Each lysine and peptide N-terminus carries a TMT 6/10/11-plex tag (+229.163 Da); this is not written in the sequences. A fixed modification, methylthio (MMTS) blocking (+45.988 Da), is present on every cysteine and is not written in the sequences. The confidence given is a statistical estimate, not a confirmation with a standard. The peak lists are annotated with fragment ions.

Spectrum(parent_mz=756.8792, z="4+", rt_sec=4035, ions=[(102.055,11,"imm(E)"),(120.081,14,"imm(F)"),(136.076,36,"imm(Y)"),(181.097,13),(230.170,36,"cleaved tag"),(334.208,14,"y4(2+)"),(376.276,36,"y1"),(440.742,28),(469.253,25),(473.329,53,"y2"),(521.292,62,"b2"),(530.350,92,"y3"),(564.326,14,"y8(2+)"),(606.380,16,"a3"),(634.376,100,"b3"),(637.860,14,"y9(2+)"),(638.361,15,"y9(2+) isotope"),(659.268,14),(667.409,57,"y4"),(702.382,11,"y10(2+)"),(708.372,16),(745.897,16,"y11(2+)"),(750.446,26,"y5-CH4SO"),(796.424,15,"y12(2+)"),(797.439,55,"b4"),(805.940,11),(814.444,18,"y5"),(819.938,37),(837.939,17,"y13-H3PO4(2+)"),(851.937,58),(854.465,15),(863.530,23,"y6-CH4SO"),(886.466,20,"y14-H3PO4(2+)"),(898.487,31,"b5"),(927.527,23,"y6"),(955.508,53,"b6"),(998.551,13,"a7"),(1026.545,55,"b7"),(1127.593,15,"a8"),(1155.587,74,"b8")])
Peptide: YQLYTGAEPT(ph)TSEFTVLM(ox)HGPK (prob. 0.80); or YQLYTGAEPTT(ph)SEFTVLM(ox)HGPK (prob. 0.15)
Too few site-determining ions to place the modification firmly.
Protein's organism: Mus musculus
Measured neutral mass: 3023.488 Da

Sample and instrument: This one is from Mus musculus. Sample conditions: strain: C57BL/6J; material: quadriceps muscle; extract: TiO2 phosphopeptide enrichment (acetyl-lysine flow-through); sex: male; mixed groups: young, aged, aged + Corylin, pooled reference. Proteins were digested with trypsin. Run on Orbitrap Fusion Lumos.